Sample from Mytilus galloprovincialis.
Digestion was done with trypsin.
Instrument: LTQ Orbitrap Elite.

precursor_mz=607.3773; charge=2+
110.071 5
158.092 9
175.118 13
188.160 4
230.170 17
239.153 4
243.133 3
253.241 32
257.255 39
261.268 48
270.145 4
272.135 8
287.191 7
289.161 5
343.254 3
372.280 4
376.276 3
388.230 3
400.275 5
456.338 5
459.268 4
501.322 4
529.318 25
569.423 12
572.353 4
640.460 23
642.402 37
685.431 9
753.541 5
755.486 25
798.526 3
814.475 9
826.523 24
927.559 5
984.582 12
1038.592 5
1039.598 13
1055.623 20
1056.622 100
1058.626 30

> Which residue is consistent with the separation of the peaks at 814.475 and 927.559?
The gap equals 113.084 and corresponds to leucine or isoleucine (L/I), which has a residue mass of 113.084.

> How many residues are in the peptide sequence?
Number of residues: 10.

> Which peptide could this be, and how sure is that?
[TMT6plex]-GLELLAVGGR
Assignment confidence: almost certain, 99%

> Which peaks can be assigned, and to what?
{"158.092": "y1-NH3+", "175.118": "y1+", "230.170": "intact tag", "272.135": "y3-NH3+", "287.191": "b1+", "289.161": "y3+", "372.280": "a2+", "388.230": "y4+", "400.275": "b2+", "459.268": "y5+", "501.322": "a3+", "529.318": "b3+", "572.353": "y6+", "642.402": "b4+", "685.431": "y7+", "755.486": "b5+", "798.526": "a6+", "814.475": "y8+", "826.523": "b6+", "927.559": "y9+"}